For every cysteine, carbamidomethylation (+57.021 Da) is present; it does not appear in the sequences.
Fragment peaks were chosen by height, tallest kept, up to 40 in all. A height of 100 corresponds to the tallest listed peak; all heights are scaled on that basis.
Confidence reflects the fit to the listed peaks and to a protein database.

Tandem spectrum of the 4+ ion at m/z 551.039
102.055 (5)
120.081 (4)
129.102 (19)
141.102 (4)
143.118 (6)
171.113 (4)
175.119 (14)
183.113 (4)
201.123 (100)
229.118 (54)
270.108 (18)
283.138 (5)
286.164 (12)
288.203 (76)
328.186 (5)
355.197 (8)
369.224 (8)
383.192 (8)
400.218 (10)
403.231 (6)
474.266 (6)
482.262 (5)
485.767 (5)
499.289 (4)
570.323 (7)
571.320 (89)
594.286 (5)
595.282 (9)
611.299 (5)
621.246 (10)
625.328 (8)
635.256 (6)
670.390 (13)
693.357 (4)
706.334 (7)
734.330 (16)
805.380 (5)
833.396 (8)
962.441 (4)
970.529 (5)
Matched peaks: nothing assigned
Candidate peptides: no reliable match
Observed mass: 2200.127 Da

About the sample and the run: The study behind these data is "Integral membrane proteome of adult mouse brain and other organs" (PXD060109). Sample species: Mus musculus. Sample details: genotype: wild type; material: skeletal muscle; extract: integral membrane fraction (carbonate-extracted); time: adult. The proteins had been digested by trypsin.